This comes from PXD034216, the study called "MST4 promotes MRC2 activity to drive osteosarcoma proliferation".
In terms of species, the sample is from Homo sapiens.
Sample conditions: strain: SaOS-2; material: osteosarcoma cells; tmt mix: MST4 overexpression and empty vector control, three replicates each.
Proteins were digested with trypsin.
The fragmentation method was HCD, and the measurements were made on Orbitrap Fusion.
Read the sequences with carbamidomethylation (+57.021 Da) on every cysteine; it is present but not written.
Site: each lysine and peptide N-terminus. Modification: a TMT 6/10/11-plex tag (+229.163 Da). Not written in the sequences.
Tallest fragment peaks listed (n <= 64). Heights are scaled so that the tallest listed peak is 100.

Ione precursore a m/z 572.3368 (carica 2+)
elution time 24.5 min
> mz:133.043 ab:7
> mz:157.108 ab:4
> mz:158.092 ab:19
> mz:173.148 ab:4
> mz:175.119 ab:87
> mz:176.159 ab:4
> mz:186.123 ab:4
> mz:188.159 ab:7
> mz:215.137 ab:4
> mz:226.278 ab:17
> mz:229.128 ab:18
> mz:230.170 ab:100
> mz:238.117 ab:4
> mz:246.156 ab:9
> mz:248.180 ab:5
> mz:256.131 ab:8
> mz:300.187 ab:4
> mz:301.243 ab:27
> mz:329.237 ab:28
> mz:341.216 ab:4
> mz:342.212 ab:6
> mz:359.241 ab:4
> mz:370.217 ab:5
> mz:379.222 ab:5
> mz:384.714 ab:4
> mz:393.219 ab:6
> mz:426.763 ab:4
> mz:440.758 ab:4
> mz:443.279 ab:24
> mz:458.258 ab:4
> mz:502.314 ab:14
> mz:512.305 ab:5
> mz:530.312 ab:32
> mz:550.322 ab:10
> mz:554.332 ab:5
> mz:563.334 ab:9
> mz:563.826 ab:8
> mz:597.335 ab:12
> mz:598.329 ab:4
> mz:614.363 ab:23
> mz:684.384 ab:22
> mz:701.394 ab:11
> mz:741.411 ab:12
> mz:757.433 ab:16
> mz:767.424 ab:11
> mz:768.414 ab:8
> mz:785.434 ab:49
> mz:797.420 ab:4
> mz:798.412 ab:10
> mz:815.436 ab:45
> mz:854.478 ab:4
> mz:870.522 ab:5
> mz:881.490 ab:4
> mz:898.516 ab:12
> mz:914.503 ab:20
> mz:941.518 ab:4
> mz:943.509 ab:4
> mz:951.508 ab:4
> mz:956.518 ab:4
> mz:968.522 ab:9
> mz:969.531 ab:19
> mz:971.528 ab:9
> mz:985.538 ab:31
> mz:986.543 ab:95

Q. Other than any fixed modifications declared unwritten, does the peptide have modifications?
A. No, none.

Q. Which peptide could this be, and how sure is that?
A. VNSPGTLAR
Confidence in the match: very strong, 99%

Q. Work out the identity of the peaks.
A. 157.108 (y1-H2O) | 158.092 (y1-NH3) | 175.119 (y1) | 215.137 (int(TL)) | 229.128 (y2-NH3) | 230.170 (cleaved tag) | 238.117 (int(PGT-H2O)) | 246.156 (y2) | 256.131 (int(PGT)) | 301.243 (a1) | 329.237 (b1) | 342.212 (y3-NH3) | 359.241 (y3) | 443.279 (b2) | 502.314 (a3) | 512.305 (b3-H2O) | 530.312 (b3) | 563.334 (parent-H2O 2+) | 563.826 (parent-NH3 2+) | 597.335 (y6-NH3) | 614.363 (y6) | 684.384 (b5) | 701.394 (y7) | 767.424 (b6-H2O) | 768.414 (b6-NH3) | 785.434 (b6) | 797.420 (y8-H2O) | 798.412 (y8-NH3) | 815.436 (y8) | 870.522 (a7) | 881.490 (b7-NH3) | 898.516 (b7)

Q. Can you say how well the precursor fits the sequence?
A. From the calculated m/z, 572.3378, an error of -1.8 ppm follows.